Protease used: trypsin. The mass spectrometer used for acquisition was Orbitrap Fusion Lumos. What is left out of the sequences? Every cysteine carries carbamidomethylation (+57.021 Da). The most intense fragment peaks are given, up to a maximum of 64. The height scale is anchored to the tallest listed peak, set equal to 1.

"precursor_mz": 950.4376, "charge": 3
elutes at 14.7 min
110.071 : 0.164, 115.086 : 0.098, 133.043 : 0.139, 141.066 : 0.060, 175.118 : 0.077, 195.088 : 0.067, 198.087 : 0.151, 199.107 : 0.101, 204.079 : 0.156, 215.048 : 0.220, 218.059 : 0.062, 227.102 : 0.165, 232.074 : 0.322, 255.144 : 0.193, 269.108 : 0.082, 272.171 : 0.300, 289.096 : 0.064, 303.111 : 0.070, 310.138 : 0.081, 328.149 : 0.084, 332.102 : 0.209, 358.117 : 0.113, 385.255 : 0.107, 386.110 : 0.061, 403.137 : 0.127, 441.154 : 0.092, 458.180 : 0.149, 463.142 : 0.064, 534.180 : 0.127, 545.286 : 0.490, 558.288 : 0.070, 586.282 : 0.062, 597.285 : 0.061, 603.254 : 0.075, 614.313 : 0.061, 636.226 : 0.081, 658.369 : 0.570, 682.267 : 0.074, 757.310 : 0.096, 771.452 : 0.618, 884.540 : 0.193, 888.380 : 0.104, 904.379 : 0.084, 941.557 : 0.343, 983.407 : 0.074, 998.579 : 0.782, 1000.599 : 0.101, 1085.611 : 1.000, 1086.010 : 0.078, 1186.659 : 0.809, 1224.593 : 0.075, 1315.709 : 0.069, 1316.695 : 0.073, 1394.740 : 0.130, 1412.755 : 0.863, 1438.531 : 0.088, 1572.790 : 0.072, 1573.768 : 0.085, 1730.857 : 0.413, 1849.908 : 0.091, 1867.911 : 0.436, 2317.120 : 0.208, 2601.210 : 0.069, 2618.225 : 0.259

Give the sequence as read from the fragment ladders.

A precursor at m/z 950.4376 with charge 3+ means a neutral mass of 2848.291 Da.

For the y series, read from the C-terminus and start from water plus a proton (19.018):
y1 175.118: +156.100 = R
y2 272.171: +97.053 = P
y3 385.255: +113.084 = L/I
y4 545.286: +160.031 = C(+57.02)
y5 658.369: +113.083 = L/I
y6 771.452: +113.083 = L/I
y7 884.540: +113.088 = L/I
y8 941.557: +57.017 = G
y9 998.579: +57.022 = G
y10 1085.611: +87.032 = S
y11 1186.659: +101.048 = T
y12 1315.709: +129.050 = E
y13 1412.755: +97.046 = P
y14 1572.790: +160.035 = C(+57.02)
y16 1730.857: +158.067 = tentatively A + S, or G + T, order unknown
y17 1867.911: +137.054 = H
y? 2618.225: +750.314 = an unread stretch
From the last y ion to the whole peptide (MH+): 231.07 = tentatively A + C(+57.02), order unknown

b series from the N-terminal end, starting value H+ (1.007):
b2 232.074: +231.067 = tentatively A + C(+57.02), order unknown
b3 289.096: +57.022 = G
b4 403.137: +114.041 = N
b5 534.180: +131.043 = M

From b 534.180, y 1867.911 and the neutral mass: 448.21 = an unread stretch

Together the steps give [gap 231.067]GNM[gap 448.21]H[gap 158.067]CPETSGGLLLCLPR, with each open stretch written as its mass. I and L are not distinguished.

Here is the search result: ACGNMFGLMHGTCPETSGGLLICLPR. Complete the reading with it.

AC[+57.0215] weighs 231.068, for the gap of 231.067.
FGLM weighs 448.214, for the gap of 448.21.
GT weighs 158.069, for the gap of 158.067.
The peptide's calculated mass is 2848.295 Da.

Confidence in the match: 99%
Fragment annotation: immonium H = 110.07, immonium C(cam) = 133.04, y1 = 175.12, internal HG = 195.09, internal PE-CO = 199.11, a2 = 204.08, internal CG = 218.06, internal PE = 227.10, b2 = 232.07, y2-NH3 = 255.14, internal MH = 269.11, y2 = 272.17, b3 = 289.10, internal GNM = 303.11, internal PET-H2O = 310.14, internal PET = 328.15, internal CGN = 332.10, y3 = 385.26, b4-NH3 = 386.11, b4 = 403.14, internal CGNM = 463.14, b5 = 534.18, y4 = 545.29, y5 = 658.37, y6 = 771.45, y7 = 884.54, y8 = 941.56, y9 = 998.58, y10 = 1085.61, y11 = 1186.66, y12 = 1315.71, y13-H2O = 1394.74, y13 = 1412.76, y14 = 1572.79, y16 = 1730.86, y17-H2O = 1849.91, y17 = 1867.91, y24-NH3 = 2601.21, y24 = 2618.23